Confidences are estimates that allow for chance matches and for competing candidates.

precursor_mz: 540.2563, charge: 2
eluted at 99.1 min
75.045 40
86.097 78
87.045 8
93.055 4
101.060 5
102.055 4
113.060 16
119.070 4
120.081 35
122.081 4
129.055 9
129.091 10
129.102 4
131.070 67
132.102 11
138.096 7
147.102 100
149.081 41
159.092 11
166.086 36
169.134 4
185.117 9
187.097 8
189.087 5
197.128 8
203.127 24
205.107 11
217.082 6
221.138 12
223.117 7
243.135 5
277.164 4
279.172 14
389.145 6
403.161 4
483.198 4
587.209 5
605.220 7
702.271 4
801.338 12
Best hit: SEWSDPVIF (prob. 99%)
Mods: none; Calculated monoisotopic mass: 1078.4971 Da; Precursor mass error: +0.9 ppm; Explained intensity: 35%; Backbone bonds with an ion: 6 of 8; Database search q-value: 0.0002; Protein: Interleukin-21 receptor (IL21R, Q9HBE5); Protein's organism: Homo sapiens; Order not shown by the fragments: S1-E2, S4-D5
Marked peaks: Imm-L/I at 86.097; Imm-E at 102.055; Imm-F at 120.081; Imm-W at 159.092; y1 at 166.086; a2 at 189.087; b2 at 217.082; y2 at 279.172; int. WSD at 389.145; b3 at 403.161; b5-H2O at 587.209; b5 at 605.220; b6 at 702.271; b7 at 801.338

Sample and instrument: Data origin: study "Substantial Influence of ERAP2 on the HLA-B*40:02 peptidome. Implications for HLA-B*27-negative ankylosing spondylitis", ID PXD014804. The sample was sourced from Homo sapiens. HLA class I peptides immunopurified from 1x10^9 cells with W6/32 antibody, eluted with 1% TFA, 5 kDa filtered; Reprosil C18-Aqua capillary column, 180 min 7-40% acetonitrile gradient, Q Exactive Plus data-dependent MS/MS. The sample: strain: HMy2.C1R transfected with HLA-B*40:02; material: B lymphoblastoid cells; extract: HLA class I-bound peptides (W6/32 immunoaffinity, acid elution). Peptides analyzed as is, no protease digest. Peptides were fragmented with HCD.